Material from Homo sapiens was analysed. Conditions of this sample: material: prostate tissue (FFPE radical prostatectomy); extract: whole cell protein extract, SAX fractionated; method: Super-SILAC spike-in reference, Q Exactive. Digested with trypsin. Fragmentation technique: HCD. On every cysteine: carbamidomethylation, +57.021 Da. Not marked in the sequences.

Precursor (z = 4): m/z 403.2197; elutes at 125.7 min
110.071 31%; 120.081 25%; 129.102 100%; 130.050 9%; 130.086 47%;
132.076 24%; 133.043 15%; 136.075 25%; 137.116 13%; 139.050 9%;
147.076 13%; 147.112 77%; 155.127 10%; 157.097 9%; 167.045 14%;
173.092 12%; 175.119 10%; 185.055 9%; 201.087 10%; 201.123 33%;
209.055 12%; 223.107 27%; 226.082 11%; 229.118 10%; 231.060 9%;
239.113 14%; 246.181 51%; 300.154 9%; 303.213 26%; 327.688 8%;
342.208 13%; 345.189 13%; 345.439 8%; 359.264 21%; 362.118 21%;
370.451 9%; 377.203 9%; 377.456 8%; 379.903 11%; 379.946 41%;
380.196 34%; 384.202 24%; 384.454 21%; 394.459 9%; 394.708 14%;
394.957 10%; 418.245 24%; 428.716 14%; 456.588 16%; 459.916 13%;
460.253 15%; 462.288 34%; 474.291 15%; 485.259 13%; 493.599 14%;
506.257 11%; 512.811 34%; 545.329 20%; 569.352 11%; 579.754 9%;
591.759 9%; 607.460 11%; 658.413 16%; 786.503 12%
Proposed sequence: NQDDLTHKLADIVK
Confidence in the match: secure, 99%
Modified residues: none; Chemical formula: C69H116N20O24; Calculated monoisotopic mass: 1608.8471 Da; Precursor mass error: +1.6 ppm; Matched intensity: 45%; Protein: DNA-directed RNA polymerase II subunit RPB1 (POLR2A, P24928); Stretches of unproven order: N1-Q2
Interpreted peaks: {"147.112": "y1", "246.181": "y2", "359.264": "y3", "474.291": "y4", "545.329": "y5", "658.413": "y6", "786.503": "y7", "462.288": "y8^2", "512.811": "y9^2", "342.208": "y9^3", "569.352": "y10^2", "379.903": "y10^3", "418.245": "y11^3", "456.588": "y12^3", "129.102": "y1-H2O", "130.086": "y1-NH3", "226.082": "b2-NH3", "300.154": "int LAD", "110.071": "immonium H"}